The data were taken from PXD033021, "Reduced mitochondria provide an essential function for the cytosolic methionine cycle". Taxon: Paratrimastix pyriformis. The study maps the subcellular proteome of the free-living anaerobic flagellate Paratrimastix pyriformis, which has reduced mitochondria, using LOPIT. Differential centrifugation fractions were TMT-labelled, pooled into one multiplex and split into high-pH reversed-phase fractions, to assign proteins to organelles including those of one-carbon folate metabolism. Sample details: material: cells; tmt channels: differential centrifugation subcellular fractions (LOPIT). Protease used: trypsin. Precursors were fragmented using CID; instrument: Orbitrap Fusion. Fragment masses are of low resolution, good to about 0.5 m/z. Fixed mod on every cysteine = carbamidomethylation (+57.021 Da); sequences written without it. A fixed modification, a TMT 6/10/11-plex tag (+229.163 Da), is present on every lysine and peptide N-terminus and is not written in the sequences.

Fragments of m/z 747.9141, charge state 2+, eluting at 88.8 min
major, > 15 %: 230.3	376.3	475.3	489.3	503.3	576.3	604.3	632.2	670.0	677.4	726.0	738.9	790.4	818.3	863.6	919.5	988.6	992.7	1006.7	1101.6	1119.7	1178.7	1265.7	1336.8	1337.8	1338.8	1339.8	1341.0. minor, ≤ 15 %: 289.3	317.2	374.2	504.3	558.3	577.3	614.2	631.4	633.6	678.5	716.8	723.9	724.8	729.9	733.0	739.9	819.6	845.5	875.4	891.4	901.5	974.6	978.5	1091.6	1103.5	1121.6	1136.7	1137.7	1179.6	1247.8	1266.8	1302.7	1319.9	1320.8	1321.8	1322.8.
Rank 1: SGEEWTSLK
Match confidence: almost certain
PTMs: only the fixed ones
Molecular formula: C61[13C]8H109N13[15N]2O21
Monoisotopic mass: 1493.8132 Da
Explained intensity: 64%
Neutral mass: 1493.814 Da
Stretches of unproven order: none
Assigned peaks: 289.3 (a1); 317.2 (b1); 374.2 (b2); 376.3 (y1); 475.3 (a3); 489.3 (y2); 503.3 (b3); 504.3 (b3 isotope); 558.3 (y3-H2O); 576.3 (y3); 577.3 (y3 isotope); 604.3 (a4); 614.2 (b4-H2O); 632.2 (b4); 677.4 (y4); 678.5 (y4 isotope); 738.9 (prec-H2O 2+); 790.4 (a5); 818.3 (b5); 845.5 (y5-H2O); 863.6 (y5); 901.5 (b6-H2O); 919.5 (b6); 974.6 (y6-H2O); 978.5 (a7); 988.6 (b7-H2O); 992.7 (y6); 1006.7 (b7); 1091.6 (a8); 1101.6 (b8-H2O); 1103.5 (y7-H2O); 1119.7 (b8); 1121.6 (y7); 1178.7 (y8); 1179.6 (y8 isotope)